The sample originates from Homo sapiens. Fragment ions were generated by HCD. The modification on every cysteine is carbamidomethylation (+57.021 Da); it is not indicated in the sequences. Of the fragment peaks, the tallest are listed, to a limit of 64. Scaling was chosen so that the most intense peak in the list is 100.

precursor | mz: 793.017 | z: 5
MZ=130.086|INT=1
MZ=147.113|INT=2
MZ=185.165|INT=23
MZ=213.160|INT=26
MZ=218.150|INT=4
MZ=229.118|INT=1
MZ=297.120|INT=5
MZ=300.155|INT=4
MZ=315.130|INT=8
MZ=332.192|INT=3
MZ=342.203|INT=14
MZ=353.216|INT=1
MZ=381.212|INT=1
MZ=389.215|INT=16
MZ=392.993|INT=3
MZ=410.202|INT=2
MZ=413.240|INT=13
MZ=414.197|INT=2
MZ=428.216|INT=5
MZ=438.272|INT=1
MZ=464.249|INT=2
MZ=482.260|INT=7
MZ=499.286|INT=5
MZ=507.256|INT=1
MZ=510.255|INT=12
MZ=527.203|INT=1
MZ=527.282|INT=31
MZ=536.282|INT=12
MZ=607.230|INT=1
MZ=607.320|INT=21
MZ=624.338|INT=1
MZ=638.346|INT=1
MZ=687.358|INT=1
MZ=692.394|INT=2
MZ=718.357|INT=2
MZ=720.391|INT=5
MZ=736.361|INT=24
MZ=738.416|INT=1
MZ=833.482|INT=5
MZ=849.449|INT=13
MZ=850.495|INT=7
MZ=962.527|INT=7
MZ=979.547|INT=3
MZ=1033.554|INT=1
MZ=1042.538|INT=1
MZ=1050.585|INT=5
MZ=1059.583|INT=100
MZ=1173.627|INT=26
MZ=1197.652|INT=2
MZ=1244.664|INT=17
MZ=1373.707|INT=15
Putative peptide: VTGEKKKEEVTSGKMQGTLEDQIISANPLLEAFGNAK
Posterior probability: 0.90
Other candidates: -
Chemical formula: C171H286N46O59S
Matched intensity: 53%
Bonds covered: 12 of 36
Neutral mass: 3960.049 Da
Order taken from the database: V1-S25
Labelled peaks:
130.086	y1-NH3
147.113	y1
218.150	y2
229.118	int(EV)
332.192	y3
389.215	y4
438.272	int(NPLL)
536.282	y5
607.320	y6
718.357	y7-H2O
736.361	y7
849.449	y8
962.527	y9
1059.583	y10
1173.627	y11
1244.664	y12